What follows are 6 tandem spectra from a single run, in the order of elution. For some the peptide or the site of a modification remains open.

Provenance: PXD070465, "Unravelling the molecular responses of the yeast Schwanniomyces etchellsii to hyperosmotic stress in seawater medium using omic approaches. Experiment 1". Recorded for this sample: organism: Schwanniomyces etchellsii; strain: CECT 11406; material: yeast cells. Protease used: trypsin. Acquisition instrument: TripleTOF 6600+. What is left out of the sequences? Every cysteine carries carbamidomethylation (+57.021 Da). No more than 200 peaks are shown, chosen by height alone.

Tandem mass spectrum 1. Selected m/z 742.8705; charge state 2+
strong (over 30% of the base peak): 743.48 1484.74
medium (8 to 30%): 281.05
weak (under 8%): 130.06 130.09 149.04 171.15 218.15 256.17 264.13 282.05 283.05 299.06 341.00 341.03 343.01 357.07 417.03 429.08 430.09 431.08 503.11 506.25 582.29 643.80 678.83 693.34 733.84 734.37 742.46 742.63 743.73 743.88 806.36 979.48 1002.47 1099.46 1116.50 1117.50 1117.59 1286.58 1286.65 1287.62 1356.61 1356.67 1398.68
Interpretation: not identified

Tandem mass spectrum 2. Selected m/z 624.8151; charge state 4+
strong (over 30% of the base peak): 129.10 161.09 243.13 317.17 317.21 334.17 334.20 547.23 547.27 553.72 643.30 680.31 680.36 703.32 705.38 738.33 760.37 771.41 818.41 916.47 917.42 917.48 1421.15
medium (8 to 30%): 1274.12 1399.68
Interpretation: none found

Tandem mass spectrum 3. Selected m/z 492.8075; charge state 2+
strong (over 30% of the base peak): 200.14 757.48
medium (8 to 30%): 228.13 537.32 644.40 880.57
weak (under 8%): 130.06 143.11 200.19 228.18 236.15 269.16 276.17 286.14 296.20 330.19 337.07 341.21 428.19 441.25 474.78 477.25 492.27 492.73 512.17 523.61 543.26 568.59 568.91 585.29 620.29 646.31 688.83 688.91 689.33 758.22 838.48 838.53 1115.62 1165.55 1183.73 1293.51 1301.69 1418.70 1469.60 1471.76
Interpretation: not identified

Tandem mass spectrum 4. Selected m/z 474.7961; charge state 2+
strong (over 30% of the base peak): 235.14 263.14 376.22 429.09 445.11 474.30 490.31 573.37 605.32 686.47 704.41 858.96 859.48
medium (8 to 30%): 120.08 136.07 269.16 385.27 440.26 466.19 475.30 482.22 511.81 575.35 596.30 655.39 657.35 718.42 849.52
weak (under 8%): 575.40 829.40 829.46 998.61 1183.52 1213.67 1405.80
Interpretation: no confident match

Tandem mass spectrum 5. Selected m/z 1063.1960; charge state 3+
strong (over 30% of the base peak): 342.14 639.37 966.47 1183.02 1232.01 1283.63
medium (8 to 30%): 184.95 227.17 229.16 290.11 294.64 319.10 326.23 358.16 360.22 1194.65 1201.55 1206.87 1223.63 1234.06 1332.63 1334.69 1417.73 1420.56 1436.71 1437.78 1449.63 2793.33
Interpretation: no confident match

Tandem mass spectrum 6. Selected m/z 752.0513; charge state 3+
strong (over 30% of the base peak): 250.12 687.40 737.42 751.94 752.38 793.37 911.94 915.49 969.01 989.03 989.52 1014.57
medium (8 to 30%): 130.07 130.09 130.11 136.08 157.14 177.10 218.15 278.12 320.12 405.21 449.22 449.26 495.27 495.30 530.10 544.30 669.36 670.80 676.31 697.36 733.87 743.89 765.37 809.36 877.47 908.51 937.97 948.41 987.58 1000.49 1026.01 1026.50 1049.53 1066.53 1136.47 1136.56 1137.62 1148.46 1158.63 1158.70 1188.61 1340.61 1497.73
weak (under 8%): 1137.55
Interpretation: NYGEVLLSLEHFDKEKYGL
Match probability: 45%
Competing matches: another sequence or form (55%)
What each peak is: 136.08: imm Y, 250.12: a(2), 278.12: b(2), 737.42: y(6), 989.03: y(17)++, 989.52: b(9), 1136.56: y(9), 1137.55: y(9) isotope